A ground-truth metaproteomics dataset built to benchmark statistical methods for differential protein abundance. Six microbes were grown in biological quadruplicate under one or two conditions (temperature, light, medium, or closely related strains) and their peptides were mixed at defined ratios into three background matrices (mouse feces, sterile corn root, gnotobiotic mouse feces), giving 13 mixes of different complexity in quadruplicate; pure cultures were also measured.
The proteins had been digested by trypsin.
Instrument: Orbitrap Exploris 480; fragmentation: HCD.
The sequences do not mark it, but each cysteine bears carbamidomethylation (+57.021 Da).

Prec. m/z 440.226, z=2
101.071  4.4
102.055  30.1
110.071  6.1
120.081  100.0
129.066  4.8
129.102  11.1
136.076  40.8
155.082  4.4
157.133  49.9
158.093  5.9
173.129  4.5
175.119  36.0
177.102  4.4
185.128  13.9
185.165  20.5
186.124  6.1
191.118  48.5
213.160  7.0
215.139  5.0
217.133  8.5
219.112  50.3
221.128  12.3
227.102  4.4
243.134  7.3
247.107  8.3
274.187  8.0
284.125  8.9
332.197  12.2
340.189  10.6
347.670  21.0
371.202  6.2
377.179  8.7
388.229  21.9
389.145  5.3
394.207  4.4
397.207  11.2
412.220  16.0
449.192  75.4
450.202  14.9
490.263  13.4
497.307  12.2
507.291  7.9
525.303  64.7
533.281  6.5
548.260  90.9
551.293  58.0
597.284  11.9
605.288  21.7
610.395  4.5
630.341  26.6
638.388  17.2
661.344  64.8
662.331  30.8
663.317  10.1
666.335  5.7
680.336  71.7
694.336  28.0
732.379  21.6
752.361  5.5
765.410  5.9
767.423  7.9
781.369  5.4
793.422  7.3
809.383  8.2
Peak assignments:
175.119  y1
449.192  y4
548.260  y5
661.344  y6
732.379  y7
219.112  b2
332.197  b3
158.093  y1-NH3
191.118  a2
120.081  F immonium
Proposed sequence: FAIVGCGR
Estimated confidence: fairly high
Alternative assignments: FALVGCGR [very low]
Formula: C38H62N12O10S; Explained intensity: 38%; Order not fixed by the main ion series: G5-G7
Looks chimeric with: KGPELIEYNVR [z=3] - b2 186.124, y2 274.187, y3 388.229, b4 412.220, b5 525.303, y4 551.293, b6 638.388, y5 680.336, b7 767.423, y6 793.422